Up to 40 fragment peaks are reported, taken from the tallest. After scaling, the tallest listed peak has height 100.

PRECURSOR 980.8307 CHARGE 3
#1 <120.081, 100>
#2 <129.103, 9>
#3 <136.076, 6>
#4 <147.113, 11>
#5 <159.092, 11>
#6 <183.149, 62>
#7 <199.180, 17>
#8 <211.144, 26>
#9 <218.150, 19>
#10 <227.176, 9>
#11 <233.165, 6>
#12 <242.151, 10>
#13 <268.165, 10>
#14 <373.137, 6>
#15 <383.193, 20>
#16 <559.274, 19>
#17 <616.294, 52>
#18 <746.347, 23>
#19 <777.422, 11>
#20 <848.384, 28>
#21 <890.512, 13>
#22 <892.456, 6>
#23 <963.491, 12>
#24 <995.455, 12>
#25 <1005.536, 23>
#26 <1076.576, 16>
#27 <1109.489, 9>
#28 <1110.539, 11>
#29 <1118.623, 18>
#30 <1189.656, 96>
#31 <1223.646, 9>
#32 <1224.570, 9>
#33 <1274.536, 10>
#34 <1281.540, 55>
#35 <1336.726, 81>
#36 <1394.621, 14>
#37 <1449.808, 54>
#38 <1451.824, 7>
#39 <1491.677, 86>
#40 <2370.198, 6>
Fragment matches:
y1 +K	147.113
y2 +A	218.150
y5 +PED	559.274
y6 +G	616.294
y8 +TM	848.384
y9 +F	995.455
y10 +N	1109.489
y12 +GD	1281.540
y13 +I	1394.621
y14 +P	1491.677
y14^2+	746.347
b2 +LI	227.176
b7	777.422
b8 +I	890.512
b9 +D	1005.536
b10 +L	1118.623
b11 +A	1189.656
b12 +F	1336.726
b13 +L	1449.808
y1-H2O	129.103
a2	199.180
int(LP-CO)	183.149
int(LP)	211.144
int(PIG)	268.165
int(PIGD)	383.193
imm F	120.081
Shortlist:
* LIGELNHIDLAFLPIGDNFTMGPEDAK (99%)
Mods: none | Chemical formula: C133H206N32O41S | Calculated mass: 2939.4739 Da | Precursor mass error: -1.2 ppm | Backbone bonds with an ion: 17 of 26 | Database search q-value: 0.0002 | Organism: Bacillus subtilis

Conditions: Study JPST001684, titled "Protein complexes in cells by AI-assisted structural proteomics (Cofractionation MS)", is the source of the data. Sampled organism(s): Bacillus subtilis subsp. subtilis str. 168. Sample details: strain: 168. The enzyme used for digestion was trypsin. MS used: Q Exactive.